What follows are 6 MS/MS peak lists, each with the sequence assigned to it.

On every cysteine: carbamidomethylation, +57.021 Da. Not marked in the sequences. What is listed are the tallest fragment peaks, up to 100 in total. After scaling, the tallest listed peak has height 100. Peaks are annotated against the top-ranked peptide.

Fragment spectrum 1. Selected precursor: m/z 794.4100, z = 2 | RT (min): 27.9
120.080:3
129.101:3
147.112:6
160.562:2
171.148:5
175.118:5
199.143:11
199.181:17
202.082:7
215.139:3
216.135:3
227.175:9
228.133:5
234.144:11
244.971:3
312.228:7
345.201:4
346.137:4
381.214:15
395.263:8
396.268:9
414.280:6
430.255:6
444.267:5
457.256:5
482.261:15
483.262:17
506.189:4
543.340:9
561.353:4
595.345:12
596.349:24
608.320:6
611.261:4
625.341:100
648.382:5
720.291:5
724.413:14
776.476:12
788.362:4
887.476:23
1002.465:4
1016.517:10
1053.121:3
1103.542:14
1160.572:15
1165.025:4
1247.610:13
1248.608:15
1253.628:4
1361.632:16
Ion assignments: 175.118 = y1 | 199.181 = a2 | 202.082 = NS internal | 227.175 = b2 | 228.133 = LN internal | 346.137 = NSGS internal | 457.256 = y4 | 608.320 = y6-17 | 625.341 = y6 | 724.413 = y7 | 887.476 = y8 | 1016.517 = y9 | 1103.542 = y10 | 1160.572 = y11 | 1247.610 = y12 | 1248.608 = y12 M+1 | 1361.632 = y13
Peptide call: LLNSGSEYVPAGPQR, very strong, 99%
Bond coverage: 10 of 14

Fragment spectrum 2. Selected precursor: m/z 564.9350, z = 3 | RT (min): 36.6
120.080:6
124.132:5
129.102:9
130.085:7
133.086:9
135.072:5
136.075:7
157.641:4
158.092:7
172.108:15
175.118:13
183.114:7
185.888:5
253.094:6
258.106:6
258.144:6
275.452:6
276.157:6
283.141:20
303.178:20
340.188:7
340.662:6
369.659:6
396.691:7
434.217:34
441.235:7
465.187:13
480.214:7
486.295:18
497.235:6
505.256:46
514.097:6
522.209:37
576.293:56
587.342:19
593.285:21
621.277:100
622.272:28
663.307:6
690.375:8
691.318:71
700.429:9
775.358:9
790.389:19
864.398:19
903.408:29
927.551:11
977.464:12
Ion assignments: 158.092 = y1-17 | 175.118 = y1 | 258.106 = DAA internal | 283.141 = PGQ internal | 303.178 = y3 | 434.217 = y4 | 465.187 = b3 | 497.235 = PGQVD internal | 505.256 = y5 | 522.209 = b4 | 576.293 = y6 | 593.285 = a5 | 621.277 = b5 | 691.318 = y7 | 775.358 = b7 | 790.389 = y8 | 903.408 = b8
Peptide call: [+26.0157]-DWHGVPGQVDAAMAGR, strong, 85%
Bond coverage: 11 of 15

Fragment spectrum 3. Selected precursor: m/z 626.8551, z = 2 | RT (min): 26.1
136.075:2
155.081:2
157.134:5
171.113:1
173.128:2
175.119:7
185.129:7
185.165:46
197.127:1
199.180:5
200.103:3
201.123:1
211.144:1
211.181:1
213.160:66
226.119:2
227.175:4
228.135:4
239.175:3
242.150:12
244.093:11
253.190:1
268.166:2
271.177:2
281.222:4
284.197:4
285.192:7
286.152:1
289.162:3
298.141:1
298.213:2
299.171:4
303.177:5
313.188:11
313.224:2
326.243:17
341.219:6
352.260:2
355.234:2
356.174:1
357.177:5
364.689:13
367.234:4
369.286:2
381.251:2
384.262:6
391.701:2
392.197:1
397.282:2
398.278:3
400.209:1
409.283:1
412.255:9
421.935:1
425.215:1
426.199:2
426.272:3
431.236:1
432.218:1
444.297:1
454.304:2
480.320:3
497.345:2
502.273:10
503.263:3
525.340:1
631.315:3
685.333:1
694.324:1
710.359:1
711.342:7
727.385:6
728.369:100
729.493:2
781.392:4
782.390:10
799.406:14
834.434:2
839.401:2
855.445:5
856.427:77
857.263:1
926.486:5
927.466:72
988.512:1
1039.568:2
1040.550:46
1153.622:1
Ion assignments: 157.134 = LA-28 internal | 175.119 = y1 | 185.129 = LA internal | 185.165 = a2 | 199.180 = LL-28 internal | 200.103 = AQ internal | 213.160 = b2 | 226.119 = GAP internal | 227.175 = LL internal | 242.150 = LAG internal | 286.152 = y2-17 | 298.141 = APQ[+0.9840] internal | 298.213 = LLA internal | 303.177 = y2 | 313.188 = LAGA internal | 326.243 = b3 | 355.234 = LLAG internal | 356.174 = y6-17^2 | 364.689 = y6^2 | 369.286 = a4 | 397.282 = b4 | 400.209 = y7^2 | 426.199 = PQ[+0.9840]AQ internal | 431.236 = y3 | 454.304 = b5 | 497.345 = a6 | 502.273 = y4 | 525.340 = b6 | 631.315 = y5 | 711.342 = y6-17 | 728.369 = y6 | 799.406 = y7 | 839.401 = y8-17 | 856.427 = y8 | 927.466 = y9 | 1040.550 = y10 | 1153.622 = y11
Peptide call: VLLAGAPQ[+0.9840]AQQR, strong, 85% / VLLAGAPQAQ[+0.9840]QR, very weak, 15%
Too few site-determining ions to place the modification firmly.
Bond coverage: 11 of 11

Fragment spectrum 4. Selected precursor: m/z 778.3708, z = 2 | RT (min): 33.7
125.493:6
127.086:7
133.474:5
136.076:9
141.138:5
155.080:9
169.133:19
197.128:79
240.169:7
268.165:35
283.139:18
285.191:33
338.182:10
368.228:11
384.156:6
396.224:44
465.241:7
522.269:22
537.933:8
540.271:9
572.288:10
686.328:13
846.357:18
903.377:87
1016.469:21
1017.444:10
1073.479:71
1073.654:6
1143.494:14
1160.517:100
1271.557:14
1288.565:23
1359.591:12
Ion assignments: 136.076 = immonium Y | 169.133 = a2 | 197.128 = b2 | 240.169 = a3 | 268.165 = b3 | 338.182 = y2 | 368.228 = a4 | 396.224 = b4 | 465.241 = b5-18 | 522.269 = b6-18 | 540.271 = b6 | 572.288 = y4 | 686.328 = y5 | 846.357 = y6 | 903.377 = y7 | 1016.469 = y8 | 1073.479 = y9 | 1143.494 = y10-17 | 1160.517 = y10 | 1271.557 = y11-17 | 1288.565 = y11 | 1359.591 = y12
Peptide call: [+26.0157]-IGAQSGLGCNSFRY, strong, 90%
Bond coverage: 10 of 13

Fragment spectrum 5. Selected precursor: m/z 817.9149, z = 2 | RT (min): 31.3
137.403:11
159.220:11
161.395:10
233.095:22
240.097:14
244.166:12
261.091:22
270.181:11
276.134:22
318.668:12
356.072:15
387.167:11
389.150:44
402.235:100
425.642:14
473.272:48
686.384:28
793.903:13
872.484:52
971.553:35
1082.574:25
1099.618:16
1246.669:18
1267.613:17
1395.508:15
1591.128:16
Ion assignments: 233.095 = a2 | 261.091 = b2 | 276.134 = QF internal | 389.150 = b3 | 686.384 = y7 | 872.484 = y9 | 971.553 = y10 | 1099.618 = y11
Peptide call: MEQFQVSVSVAPNAK, strong, 90%
Bond coverage: 6 of 14

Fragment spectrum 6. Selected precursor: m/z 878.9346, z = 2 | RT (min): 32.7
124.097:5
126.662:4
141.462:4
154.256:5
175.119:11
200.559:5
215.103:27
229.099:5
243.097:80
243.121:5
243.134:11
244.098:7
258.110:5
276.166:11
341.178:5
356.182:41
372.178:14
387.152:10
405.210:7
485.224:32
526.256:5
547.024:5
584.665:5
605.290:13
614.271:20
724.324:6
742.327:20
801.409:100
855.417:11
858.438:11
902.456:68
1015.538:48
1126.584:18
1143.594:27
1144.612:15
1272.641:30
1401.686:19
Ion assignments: 175.119 = y1 | 215.103 = a2 | 243.097 = b2 | 243.134 = EL internal | 258.110 = EQ internal | 276.166 = y2 | 356.182 = b3 | 372.178 = ELE internal | 387.152 = EEQ internal | 405.210 = y3 | 485.224 = b4 | 605.290 = y5 | 614.271 = b5 | 724.324 = b6-18 | 742.327 = b6 | 801.409 = y7 | 855.417 = b7 | 902.456 = y8 | 1015.538 = y9 | 1126.584 = y10-17 | 1143.594 = y10 | 1272.641 = y11 | 1401.686 = y12
Peptide call: [+26.0157]-SELEEQLTPVAEETR, strong, 90%
Bond coverage: 11 of 14

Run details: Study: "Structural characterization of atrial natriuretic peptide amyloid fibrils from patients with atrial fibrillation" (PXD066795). The biological material was derived from Homo sapiens. Water-extracted fibrils solubilised in 8 M urea, reduced with DTE, alkylated with iodoacetamide, trypsin digested, C18 tip desalted; label-free shotgun nano-LC-ESI-MS/MS on Q Exactive HF. Sample conditions: material: atrial amyloid fibril water extract; clinical group: atrial fibrillation with isolated atrial amyloidosis; extract: water extract of fibrils, trypsin digest. Digested with trypsin. Spectra were recorded on Q Exactive HF using HCD fragmentation.